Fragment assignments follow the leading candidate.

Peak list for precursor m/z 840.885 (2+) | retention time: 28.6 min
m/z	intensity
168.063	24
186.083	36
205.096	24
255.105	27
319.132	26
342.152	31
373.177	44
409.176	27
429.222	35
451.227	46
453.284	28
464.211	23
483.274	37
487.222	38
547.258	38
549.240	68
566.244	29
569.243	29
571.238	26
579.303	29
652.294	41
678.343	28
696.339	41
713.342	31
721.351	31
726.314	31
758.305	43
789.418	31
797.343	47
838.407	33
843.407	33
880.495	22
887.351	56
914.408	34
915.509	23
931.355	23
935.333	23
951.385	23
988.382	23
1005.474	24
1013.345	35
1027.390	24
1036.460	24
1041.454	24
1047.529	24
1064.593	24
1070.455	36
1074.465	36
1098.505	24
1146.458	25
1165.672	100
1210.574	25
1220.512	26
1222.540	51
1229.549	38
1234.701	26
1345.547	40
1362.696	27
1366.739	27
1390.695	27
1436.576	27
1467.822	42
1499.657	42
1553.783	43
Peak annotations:
319.132  y2
549.240  b5-17
566.244  b5
696.339  y5
838.407  y7
914.408  b8
1098.505  b10-18
1229.549  y10
1345.547  b12-17
1499.657  b13
Top hit: [Gln->pyro-Glu]-QPDKNNYAAMVFHY [near certain, 99%]
Calculated mass: 1679.7402 Da
Matched intensity: 18%
Cleavages seen: 7 of 13
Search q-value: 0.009
Organism: Homo sapiens
Neutral mass: 1679.755 Da

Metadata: The biological material was derived from Homo sapiens. Sample details: run type: fraction series; strain: IHW09013; material: HLA-homozygous B lymphoblastoid cells; medium: RPMI with 15% fetal bovine serum and sodium pyruvate; extract: HLA-DQ-bound peptides (SPVL3 antibody affinity eluate); fraction: RP-HPLC fraction 22. The experiment did not involve protease digestion of the sample. Which instrument? TripleTOF 5600.